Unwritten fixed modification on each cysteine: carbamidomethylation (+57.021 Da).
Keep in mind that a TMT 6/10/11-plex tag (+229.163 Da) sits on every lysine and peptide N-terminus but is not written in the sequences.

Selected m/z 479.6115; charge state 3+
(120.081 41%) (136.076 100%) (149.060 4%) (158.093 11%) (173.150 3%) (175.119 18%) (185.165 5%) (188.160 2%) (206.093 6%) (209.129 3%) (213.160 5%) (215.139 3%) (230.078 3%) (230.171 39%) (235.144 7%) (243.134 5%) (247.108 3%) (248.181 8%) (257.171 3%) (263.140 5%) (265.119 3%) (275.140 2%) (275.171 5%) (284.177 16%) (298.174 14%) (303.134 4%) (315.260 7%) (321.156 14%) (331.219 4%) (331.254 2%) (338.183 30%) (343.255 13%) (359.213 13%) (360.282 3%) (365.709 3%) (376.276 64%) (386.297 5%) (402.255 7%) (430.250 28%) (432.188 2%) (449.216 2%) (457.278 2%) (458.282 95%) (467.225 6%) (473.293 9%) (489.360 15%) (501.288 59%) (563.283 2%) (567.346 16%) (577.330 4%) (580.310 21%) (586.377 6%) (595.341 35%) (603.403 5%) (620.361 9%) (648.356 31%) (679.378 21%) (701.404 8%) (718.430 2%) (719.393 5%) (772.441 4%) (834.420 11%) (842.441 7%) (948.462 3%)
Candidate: EAAFADNLK
Assignment confidence: 99%
Modifications: only the fixed ones
Chemical formula: C59[13C]8H107N13[15N]2O19
Mass error: +3.5 ppm
Share of listed intensity explained: 41%
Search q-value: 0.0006
Protein: Voltage-dependent calcium channel subunit alpha-2/delta-3 (Cacna2d3, Q9Z1L5)
Protein positions: 400-408
Peak assignments:
(120.081 41%) [immonium F] (136.076 100%) [unknown] (149.060 4%) [unknown] (158.093 11%) [unknown] (173.150 3%) [unknown] (175.119 18%) [unknown] (185.165 5%) [unknown] (188.160 2%) [unknown] (206.093 6%) [unknown] (209.129 3%) [unknown] (213.160 5%) [unknown] (215.139 3%) [unknown] (230.078 3%) [unknown] (230.171 39%) [intact tag] (235.144 7%) [unknown] (243.134 5%) [unknown] (247.108 3%) [unknown] (248.181 8%) [unknown] (257.171 3%) [unknown] (263.140 5%) [unknown] (265.119 3%) [unknown] (275.140 2%) [unknown] (275.171 5%) [unknown] (284.177 16%) [unknown] (298.174 14%) [unknown] (303.134 4%) [unknown] (315.260 7%) [unknown] (321.156 14%) [unknown] (331.219 4%) [a1] (331.254 2%) [unknown] (338.183 30%) [unknown] (343.255 13%) [unknown] (359.213 13%) [b1] (360.282 3%) [unknown] (365.709 3%) [unknown] (376.276 64%) [y1] (386.297 5%) [unknown] (402.255 7%) [a2] (430.250 28%) [b2] (432.188 2%) [unknown] (449.216 2%) [unknown] (457.278 2%) [unknown] (458.282 95%) [unknown] (467.225 6%) [unknown] (473.293 9%) [a3] (489.360 15%) [y2] (501.288 59%) [b3] (563.283 2%) [unknown] (567.346 16%) [unknown] (577.330 4%) [unknown] (580.310 21%) [unknown] (586.377 6%) [y3-NH3] (595.341 35%) [unknown] (603.403 5%) [y3] (620.361 9%) [a4] (648.356 31%) [b4] (679.378 21%) [unknown] (701.404 8%) [y4-NH3] (718.430 2%) [y4] (719.393 5%) [b5] (772.441 4%) [y5-NH3] (834.420 11%) [b6] (842.441 7%) [unknown] (948.462 3%) [b7]
Apparently also in the isolation window: IDHYVLEYR, 3+, precursor 479.60. Ions: y1 175.119 | y2 338.183 | b2 458.282 | y3 467.225 | y4 580.310 | b3 595.341 | y5 679.378 | y6 842.441

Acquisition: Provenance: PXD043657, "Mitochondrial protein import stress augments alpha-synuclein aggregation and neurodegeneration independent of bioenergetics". The sample was sourced from Mus musculus. Conditions of this sample: material: spinal cord, Triton X-100 insoluble fraction; extract: 0.5% Triton X-100 insoluble fraction. Cleavage enzyme: trypsin. Instrument of acquisition: Orbitrap Fusion Lumos.